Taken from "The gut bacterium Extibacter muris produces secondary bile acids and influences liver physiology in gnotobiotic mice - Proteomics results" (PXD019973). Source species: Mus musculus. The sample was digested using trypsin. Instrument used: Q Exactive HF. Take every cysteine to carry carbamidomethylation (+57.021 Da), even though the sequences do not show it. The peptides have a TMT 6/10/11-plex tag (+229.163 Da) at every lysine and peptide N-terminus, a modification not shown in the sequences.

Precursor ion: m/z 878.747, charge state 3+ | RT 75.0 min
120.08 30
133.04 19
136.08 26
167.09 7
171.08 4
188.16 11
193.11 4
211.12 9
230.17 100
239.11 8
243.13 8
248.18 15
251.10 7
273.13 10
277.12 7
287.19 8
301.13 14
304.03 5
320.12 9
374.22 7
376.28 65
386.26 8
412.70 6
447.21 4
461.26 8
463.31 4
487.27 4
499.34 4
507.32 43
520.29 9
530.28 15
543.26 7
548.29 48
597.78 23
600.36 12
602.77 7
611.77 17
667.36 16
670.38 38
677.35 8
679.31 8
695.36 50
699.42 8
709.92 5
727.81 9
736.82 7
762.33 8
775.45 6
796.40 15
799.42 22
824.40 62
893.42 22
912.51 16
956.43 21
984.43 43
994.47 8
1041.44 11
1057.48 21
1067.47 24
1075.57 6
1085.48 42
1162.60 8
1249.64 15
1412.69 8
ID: GSSSFECTHYSSYLEYMK
Probability: 0.99
Modifications: only the fixed ones
Share of listed intensity explained: 82%
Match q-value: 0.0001
Source protein: Catechol O-methyltransferase (Comt, O88587)
Species: Mus musculus
Order taken from the database: none
Fragment matches: 230.17 is cleaved tag, 376.28 is y1, 824.40 is b6, 695.36 is b5, 548.29 is b4, 984.43 is b7, 507.32 is y2, 1085.48 is b8, 670.38 is y3, 120.08 is F immonium, 136.08 is Y immonium, 1067.47 is b8-18, 799.42 is y4, 956.43 is a7, 1057.48 is a8, 133.04 is C(cam) immonium, 611.77 is b9^2, 667.36 is a5, 912.51 is y5, 796.40 is a6, 530.28 is b4-18, 1249.64 is y8, 301.13 is internal-HY, 273.13 is internal-HY-28, 727.81 is b11-18^2, 520.29 is a4, 211.12 is internal-TH-28, 461.26 is b3, 1162.60 is y7, 677.35 is b5-18, 243.13 is internal-LE, 287.19 is b1, 1412.69 is y9, 239.11 is internal-TH, 374.22 is b2, 736.82 is b11^2, 251.10 is internal-YS, 277.12 is internal-FE, 602.77 is b9-18^2, 1075.57 is y6